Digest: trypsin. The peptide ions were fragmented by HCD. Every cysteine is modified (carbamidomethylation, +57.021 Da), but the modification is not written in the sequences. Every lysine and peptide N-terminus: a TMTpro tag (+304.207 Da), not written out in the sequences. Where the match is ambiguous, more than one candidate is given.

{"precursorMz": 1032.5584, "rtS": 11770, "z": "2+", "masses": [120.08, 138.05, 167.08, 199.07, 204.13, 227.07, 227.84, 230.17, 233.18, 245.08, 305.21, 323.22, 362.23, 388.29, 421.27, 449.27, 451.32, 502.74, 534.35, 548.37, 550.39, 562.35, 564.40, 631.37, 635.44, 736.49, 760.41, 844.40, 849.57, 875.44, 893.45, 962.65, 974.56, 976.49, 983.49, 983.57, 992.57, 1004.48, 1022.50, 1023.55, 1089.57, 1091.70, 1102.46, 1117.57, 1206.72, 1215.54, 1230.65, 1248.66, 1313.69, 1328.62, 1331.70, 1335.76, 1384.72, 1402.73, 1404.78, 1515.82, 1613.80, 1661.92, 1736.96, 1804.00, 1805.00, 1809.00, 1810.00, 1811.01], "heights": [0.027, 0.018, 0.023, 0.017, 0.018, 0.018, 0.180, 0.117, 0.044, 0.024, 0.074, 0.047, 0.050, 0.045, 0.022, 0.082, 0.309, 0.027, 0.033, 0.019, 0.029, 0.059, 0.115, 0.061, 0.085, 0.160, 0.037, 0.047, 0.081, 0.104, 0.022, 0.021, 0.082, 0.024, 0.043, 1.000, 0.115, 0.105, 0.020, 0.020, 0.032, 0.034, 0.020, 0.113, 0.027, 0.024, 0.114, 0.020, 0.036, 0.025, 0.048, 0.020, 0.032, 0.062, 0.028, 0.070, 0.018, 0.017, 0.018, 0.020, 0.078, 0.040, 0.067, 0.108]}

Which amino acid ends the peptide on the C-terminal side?
K (lysine).

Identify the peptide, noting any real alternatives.
GSIS[Phospho]EDELITAIK 0.99

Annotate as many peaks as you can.
internal ED-H2O at 227.07, internal ED at 245.08, tag ion at 305.21, b1 at 362.23, a2 at 421.27, b2 at 449.27, y1 at 451.32, a3 at 534.35, b3 at 562.35, y2 at 564.40, b4-H3PO4 at 631.37, y3 at 635.44, y4 at 736.49, b5-H3PO4 at 760.41, y5 at 849.57, b6-H3PO4 at 875.44, y6 at 962.65, parent-H3PO4 2+ at 983.57, b7-H3PO4 at 1004.48, parent-H2O 2+ at 1023.55, y7 at 1091.70, b7 at 1102.46, b8-H3PO4 at 1117.57, y8 at 1206.72, b8 at 1215.54, b9-H3PO4 at 1230.65, b9 at 1328.62, b10-H3PO4 at 1331.70, y9 at 1335.76, b11-H3PO4 at 1402.73, y10-H3PO4 at 1404.78, b12-H3PO4 at 1515.82, b12 at 1613.80

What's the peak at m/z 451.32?
Peak m/z 451.32 -> y1: the last residue (K), charge 1+.

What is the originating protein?
Reticulon-1 (RTN1, Q16799), residues 349 to 361.